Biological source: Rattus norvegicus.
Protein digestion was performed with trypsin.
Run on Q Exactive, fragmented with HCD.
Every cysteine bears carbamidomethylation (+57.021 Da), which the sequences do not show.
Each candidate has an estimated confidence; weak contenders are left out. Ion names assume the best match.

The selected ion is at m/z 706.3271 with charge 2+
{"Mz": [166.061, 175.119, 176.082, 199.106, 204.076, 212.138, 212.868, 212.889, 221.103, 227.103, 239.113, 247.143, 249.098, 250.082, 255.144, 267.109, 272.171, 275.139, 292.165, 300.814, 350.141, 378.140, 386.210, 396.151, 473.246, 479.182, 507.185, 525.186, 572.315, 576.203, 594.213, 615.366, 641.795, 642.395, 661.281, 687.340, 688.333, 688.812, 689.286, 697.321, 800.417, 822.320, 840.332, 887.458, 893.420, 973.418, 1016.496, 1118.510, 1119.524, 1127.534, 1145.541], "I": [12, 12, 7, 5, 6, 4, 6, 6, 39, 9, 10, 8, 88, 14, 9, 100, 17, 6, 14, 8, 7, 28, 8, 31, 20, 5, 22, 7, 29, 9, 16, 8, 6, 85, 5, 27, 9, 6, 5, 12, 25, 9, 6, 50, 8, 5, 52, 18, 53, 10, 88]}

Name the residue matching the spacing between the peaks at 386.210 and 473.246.
Subtraction gives 87.036, which matches the residue mass of serine (S) (87.032).

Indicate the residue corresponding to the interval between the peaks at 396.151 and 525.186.
The gap amounts to 129.035; the matching residue is glutamate (E) at residue mass 129.043.

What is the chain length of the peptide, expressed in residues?
Residues: 12.

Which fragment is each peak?
175.119 = y1+ | 272.171 = y2+ | 386.210 = y3+ | 473.246 = y4+ | 572.315 = y5+ | 687.340 = y6+ | 800.417 = y7+ | 887.458 = y8+ | 1016.496 = y9+ | 1145.541 = y10+ | 641.795 = y11++ | 267.109 = b2+ | 396.151 = b3+ | 525.186 = b4+ | 840.332 = b7+ | 255.144 = y2-NH3+ | 1127.534 = y10-H2O+ | 249.098 = b2-H2O+ | 378.140 = b3-H2O+ | 507.185 = b4-H2O+ | 594.213 = b5-H2O+ | 822.320 = b7-H2O+ | 239.113 = a2+ | 697.321 = prec-H2O++

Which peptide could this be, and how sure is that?
EHEESLDVSNPR - confident